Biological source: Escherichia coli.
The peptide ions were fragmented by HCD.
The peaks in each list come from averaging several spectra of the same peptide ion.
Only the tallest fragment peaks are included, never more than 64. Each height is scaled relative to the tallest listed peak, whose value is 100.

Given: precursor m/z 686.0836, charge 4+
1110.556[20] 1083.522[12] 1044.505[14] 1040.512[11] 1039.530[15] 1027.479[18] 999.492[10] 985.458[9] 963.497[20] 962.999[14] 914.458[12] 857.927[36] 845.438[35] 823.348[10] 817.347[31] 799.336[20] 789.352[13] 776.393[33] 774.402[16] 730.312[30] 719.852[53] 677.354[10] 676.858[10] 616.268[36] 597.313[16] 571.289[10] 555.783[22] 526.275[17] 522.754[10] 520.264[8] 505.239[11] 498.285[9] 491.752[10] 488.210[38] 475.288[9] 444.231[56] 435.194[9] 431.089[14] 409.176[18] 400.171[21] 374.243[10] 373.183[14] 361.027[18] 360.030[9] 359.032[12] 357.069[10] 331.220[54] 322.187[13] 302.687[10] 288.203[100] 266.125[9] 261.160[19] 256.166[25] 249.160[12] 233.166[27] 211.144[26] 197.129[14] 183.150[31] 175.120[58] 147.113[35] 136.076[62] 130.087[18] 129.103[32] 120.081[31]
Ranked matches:
1) RTDDQNSPLYIGNGDRAETYTGGLK - 0.99
Modified residues: none
Formula: C115H181N35O43
Calculated monoisotopic mass: 2740.3052 Da
Order not fixed by the main ion series: R1-D3, G12-Y20, G22-L24
What each peak is:
  129.10 y1-H2O
  130.09 y1-NH3
  136.08 imm(Y)
  147.11 y1
  373.18 b3
  374.24 y4
  400.17 b7-H2O²⁺
  409.18 b7²⁺
  475.29 y5
  488.21 b4
  505.24 b9-H2O²⁺
  616.27 b5
  719.85 y14²⁺
  730.31 b6
  776.39 y15²⁺
  789.35 a7
  799.34 b7-H2O
  817.35 b7
  857.93 y16²⁺
  914.46 y17²⁺
  963.00 y18²⁺
  963.50 y18²⁺ 13C
  999.49 a9
  1027.48 b9